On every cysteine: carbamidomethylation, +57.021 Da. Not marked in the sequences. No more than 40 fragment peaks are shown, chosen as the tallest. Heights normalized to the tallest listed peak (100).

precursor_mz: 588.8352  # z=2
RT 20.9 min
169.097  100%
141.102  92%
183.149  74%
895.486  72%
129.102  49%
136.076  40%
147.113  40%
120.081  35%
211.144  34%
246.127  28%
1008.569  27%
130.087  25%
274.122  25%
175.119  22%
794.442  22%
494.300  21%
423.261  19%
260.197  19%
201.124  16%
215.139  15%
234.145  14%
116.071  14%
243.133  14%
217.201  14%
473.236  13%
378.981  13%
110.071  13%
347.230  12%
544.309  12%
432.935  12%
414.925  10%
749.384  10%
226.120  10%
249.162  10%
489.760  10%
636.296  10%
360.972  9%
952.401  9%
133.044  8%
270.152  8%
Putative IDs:
1. APITSNVAYLK (confidence 99%)
Modified residues: none; Calculated monoisotopic mass: 1175.6550 Da; Error: +0.7 ppm; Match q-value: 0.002; Species: Anncaliia algerae; Order not shown by the fragments: A1-P2, S5-V7
Peak labels:
169.097  100% <b2>
141.102  92% <a2>
183.149  74% <int. PI-28>
895.486  72% <y8>
129.102  49% <y1-18>
136.076  40% <immonium Y>
147.113  40% <y1>
120.081  35% <?>
211.144  34% <int. PI>
246.127  28% <?>
1008.569  27% <y9>
130.087  25% <y1-17>
274.122  25% <?>
175.119  22% <?>
794.442  22% <y7>
494.300  21% <y4>
423.261  19% <y3>
260.197  19% <y2>
201.124  16% <?>
215.139  15% <int. IT>
234.145  14% <?>
116.071  14% <?>
243.133  14% <?>
217.201  14% <?>
473.236  13% <?>
378.981  13% <?>
110.071  13% <?>
347.230  12% <?>
544.309  12% <y10-18^2>
432.935  12% <?>
414.925  10% <?>
749.384  10% <?>
226.120  10% <?>
249.162  10% <?>
489.760  10% <?>
636.296  10% <?>
360.972  9% <?>
952.401  9% <?>
133.044  8% <?>
270.152  8% <?>

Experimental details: The biological source of the sample is Anncaliia algerae. Sample details: material: purified polar tubes from germinated spores; extract: 2.5% SDS extract. The digesting enzyme was trypsin. Instrument: Q Exactive HF; fragmentation: HCD.